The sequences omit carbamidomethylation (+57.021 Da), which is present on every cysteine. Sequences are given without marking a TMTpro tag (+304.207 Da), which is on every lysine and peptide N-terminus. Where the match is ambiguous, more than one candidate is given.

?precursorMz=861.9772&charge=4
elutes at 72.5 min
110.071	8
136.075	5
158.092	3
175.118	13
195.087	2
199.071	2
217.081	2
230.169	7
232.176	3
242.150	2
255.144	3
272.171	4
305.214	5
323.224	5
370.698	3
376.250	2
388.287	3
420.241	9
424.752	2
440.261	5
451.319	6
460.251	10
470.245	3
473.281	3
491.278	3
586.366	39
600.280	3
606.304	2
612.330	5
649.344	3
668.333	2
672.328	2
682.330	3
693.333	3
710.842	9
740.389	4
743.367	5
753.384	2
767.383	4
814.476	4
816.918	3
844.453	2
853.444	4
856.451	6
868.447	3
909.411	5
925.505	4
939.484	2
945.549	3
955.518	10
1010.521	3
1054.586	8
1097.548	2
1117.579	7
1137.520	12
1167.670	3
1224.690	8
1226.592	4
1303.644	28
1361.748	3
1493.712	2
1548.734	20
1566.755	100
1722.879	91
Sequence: EQTTVKPTEAPTEPPTPSPPPTIPPAR
Match confidence: low
Measured neutral mass: 3443.880 Da
Ions assigned: 158.092 is y1-NH3+, 175.118 is y1+, 305.214 is intact tag, 424.752 is y8++, 440.261 is y4+, 473.281 is y9++, 945.549 is y9+

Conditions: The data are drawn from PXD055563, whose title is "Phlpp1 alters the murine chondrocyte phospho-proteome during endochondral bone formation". Taxonomy: Mus musculus. Sample details: material: chondrocytes; extract: total protein (unenriched); fraction: 10. The digesting enzyme was trypsin. Run on Orbitrap Fusion Lumos.